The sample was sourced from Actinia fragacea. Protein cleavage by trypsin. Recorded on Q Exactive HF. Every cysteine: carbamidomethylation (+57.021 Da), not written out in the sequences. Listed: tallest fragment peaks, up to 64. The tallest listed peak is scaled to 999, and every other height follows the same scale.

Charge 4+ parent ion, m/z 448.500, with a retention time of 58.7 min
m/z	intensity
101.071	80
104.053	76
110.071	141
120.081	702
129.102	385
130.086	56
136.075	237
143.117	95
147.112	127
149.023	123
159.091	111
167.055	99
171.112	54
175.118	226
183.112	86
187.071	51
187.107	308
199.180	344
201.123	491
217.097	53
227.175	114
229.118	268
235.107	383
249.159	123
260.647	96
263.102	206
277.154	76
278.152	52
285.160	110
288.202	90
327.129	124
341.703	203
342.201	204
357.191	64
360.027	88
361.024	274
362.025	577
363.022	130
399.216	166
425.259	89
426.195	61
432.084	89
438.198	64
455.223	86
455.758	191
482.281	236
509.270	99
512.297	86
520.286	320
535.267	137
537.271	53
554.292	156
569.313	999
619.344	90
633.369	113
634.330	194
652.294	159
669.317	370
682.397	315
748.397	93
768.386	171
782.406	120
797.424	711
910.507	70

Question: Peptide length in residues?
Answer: Peptide length = 16 residues.

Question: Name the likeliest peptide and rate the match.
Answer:
1. DVKPDNVLLDISGHIR, high

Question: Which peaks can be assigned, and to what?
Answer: {"110.071": "immonium H", "175.118": "y1", "187.107": "a2", "285.160": "y5^2", "288.202": "y2", "327.129": "int(PDN)", "341.703": "y6^2", "342.201": "int(LLD)", "399.216": "y7^2", "425.259": "y3", "426.195": "int(PDNV)", "455.223": "int(KPDN)", "455.758": "y8^2", "482.281": "y4", "512.297": "y9^2", "569.313": "y5", "652.294": "b6-NH3", "669.317": "b6", "682.397": "y6", "768.386": "b7", "797.424": "y7", "910.507": "y8"}

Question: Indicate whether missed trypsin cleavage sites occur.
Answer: The peptide contains none.

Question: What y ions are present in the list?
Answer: y1, y2, y3, y4, y5, y6, y7, y8 and y9.

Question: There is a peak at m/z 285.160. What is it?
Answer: The ion observed at m/z 285.160 is y5^2. It represents the last 5 residues (SGHIR), charge 2+.